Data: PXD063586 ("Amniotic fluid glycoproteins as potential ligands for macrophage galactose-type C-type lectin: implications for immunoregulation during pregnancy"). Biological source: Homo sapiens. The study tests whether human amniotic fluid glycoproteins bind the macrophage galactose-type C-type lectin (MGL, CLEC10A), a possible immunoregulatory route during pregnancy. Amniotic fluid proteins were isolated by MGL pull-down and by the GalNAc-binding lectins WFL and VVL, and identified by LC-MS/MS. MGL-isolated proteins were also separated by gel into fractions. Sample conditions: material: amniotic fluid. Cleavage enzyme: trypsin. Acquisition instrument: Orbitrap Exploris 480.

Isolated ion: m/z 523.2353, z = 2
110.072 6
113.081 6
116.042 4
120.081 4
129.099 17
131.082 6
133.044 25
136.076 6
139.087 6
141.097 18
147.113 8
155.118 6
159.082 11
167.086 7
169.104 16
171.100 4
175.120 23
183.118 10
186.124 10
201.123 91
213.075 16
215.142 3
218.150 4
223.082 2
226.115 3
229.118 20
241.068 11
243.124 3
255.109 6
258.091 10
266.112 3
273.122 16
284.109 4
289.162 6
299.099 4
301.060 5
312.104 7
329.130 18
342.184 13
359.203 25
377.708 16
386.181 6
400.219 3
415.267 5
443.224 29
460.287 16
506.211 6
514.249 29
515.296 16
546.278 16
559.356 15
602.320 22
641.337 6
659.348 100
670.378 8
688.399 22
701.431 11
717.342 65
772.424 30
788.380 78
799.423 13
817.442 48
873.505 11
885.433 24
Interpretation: C[+57.0215]PAGNWANR, probability 0.99
Modified residues: carbamidomethylation on C1; Elemental formula: C43H64N16O13S; Calculated mass: 1044.4559 Da; Protein's organism: Homo sapiens
Labelled peaks:
mz,ion
788.38,y7
717.34,y6
443.22,y8++
133.04,a1
885.43,y8
175.12,y1
329.13,b3
546.28,y4
258.09,b2
386.18,y7-NH3++
289.16,y2